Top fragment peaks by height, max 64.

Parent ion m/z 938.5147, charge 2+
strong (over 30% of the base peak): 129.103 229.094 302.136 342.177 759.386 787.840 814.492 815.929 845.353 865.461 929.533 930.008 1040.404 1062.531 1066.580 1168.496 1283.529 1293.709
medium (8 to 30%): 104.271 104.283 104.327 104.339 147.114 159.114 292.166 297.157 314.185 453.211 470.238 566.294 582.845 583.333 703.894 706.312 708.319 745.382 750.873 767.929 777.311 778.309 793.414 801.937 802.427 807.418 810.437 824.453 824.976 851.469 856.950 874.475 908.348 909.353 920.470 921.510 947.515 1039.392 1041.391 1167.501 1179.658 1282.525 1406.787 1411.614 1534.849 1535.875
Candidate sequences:
1) GGNIQLNLHDGRNQIVK (99%)
Modified residues: none | Molecular formula: C79H134N28O25 | Calculated mass: 1875.0075 Da | Neutral mass: 1875.015 Da | Order not shown by the fragments: G1-N3, G11-Q14
Fragment ions: 147.11 y1, 814.49 y7, 929.53 y8, 1066.58 y9, 1179.66 y10, 1293.71 y11, 1406.79 y12, 703.89 y12^2, 1534.85 y13, 767.93 y13^2, 229.09 b3, 342.18 b4, 470.24 b5, 810.44 b8, 947.52 b9, 1062.53 b10, 759.39 b14^2, 815.93 b15^2, 865.46 b16^2, 129.10 y1-18, 453.21 b5-17, 566.29 b6-17, 793.41 b8-17, 750.87 b14-17^2, 807.42 b15-17^2, 856.95 b16-17^2, 314.19 a4, 930.01 precursor-17^2

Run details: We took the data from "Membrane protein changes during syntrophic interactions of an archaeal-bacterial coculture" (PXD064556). Organisms in this study: Nitratidesulfovibrio vulgaris str. Hildenborough and Methanococcus maripaludis S2. Recorded for this sample: treatment: monoculture; material: whole cells; medium: CCMA medium, anaerobic, 37 °C; time: stationary phase. Proteins were cut into peptides with trypsin. Fragment spectra were generated by HCD and measured on Orbitrap Exploris 480.